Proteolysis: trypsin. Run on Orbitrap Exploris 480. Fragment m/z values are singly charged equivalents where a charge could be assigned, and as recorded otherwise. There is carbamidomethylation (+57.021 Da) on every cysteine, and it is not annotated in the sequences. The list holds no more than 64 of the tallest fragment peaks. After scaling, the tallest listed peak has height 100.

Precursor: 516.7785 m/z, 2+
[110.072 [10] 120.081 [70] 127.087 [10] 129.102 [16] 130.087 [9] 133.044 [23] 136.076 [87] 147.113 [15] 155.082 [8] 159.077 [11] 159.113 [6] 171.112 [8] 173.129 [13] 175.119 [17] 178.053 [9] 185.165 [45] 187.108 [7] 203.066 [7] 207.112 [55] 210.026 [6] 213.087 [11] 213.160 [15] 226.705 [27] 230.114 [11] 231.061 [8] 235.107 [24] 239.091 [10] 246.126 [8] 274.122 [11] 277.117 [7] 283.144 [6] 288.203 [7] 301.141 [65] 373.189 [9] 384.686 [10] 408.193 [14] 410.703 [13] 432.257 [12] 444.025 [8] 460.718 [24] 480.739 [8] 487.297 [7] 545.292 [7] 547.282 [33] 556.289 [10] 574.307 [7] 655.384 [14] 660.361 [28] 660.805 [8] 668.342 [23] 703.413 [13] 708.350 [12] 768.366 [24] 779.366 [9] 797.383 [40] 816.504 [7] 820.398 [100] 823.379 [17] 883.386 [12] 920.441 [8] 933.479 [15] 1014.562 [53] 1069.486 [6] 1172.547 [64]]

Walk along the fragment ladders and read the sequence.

A precursor at m/z 516.7785 with charge 2+ means a neutral mass of 1031.542 Da.

In the y series, reading runs from the C-terminus and begins at water plus a proton (19.018):
y1 175.119: +156.101 = R
y ion 432.257: +257.138 = perhaps E + K, or R + T (order unknown)
y ion 547.282: +115.025 = D
y ion 660.361: +113.079 = L/I
y ion 820.398: +160.037 = C(+57.02)
y ion 933.479: +113.081 = L/I
Remainder from the last y ion to MH+: 99.07 = V

Take a proton (1.007) as the start and read the b series from the N-terminus:
b2 213.160: +212.153 = perhaps L/I + V (order unknown)
b3 373.189: +160.029 = C(+57.02)

What the steps support is VLCLD<257.138>R; they leave the rest open. L stands for leucine or isoleucine, which have the same mass.

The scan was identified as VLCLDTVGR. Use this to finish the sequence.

257.138: TVG, 257.138 by calculation
Peptide mass: 1031.543 Da (calculated).

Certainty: 0.99
Fragment annotation: y_7 (820.398); a_2 (185.165); y_5 (547.282); y_6 (660.361); immonium C(cam) (133.044); y_1 (175.119); y_8 (933.479); b_2 (213.160); y_7^2+ (410.703); y_4 (432.257); b_3 (373.189)